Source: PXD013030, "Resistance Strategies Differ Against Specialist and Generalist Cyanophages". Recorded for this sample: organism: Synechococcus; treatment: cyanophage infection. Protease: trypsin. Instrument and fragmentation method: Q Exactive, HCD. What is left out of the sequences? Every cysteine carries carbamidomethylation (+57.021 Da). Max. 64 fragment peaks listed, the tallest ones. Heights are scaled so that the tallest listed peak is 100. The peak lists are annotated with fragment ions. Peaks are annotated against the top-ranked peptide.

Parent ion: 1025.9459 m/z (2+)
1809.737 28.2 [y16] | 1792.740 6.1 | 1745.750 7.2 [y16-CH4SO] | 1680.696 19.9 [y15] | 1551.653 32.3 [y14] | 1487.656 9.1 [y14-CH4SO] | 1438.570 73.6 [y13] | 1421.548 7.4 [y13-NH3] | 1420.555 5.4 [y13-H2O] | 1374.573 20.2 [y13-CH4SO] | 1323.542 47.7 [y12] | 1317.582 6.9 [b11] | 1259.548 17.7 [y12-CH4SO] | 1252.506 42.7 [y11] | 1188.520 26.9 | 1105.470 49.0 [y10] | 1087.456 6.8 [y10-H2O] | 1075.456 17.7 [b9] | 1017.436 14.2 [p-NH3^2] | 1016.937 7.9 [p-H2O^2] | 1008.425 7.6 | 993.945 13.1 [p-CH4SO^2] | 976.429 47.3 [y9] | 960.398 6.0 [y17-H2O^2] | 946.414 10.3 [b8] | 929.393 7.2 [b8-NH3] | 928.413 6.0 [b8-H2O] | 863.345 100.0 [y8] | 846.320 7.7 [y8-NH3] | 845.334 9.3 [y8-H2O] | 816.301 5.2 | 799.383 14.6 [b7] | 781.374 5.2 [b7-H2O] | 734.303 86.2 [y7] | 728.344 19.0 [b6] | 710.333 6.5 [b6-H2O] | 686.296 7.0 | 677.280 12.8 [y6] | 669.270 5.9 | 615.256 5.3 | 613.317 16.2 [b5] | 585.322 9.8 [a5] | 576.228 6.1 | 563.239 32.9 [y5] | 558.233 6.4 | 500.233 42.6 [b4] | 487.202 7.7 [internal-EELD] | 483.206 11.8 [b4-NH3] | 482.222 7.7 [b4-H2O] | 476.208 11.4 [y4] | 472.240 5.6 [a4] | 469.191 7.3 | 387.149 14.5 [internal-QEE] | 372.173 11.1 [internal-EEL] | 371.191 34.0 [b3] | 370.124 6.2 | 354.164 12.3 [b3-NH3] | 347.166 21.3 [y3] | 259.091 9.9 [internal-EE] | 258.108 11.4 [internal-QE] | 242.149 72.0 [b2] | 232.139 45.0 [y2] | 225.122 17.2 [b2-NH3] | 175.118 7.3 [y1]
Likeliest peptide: LQEELDAM(ox)EIEGNSEDGR (0.99)
Mods: oxidation on M8 | Formula: C81H131N23O37S | Monoisotopic mass: 2049.8797 Da | Mass error: -1.2 ppm | Share of listed intensity explained: 93% | Bonds covered: 16 of 17 | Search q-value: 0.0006 | Measured neutral mass: 2049.877 Da | Order not shown by the fragments: L1-Q2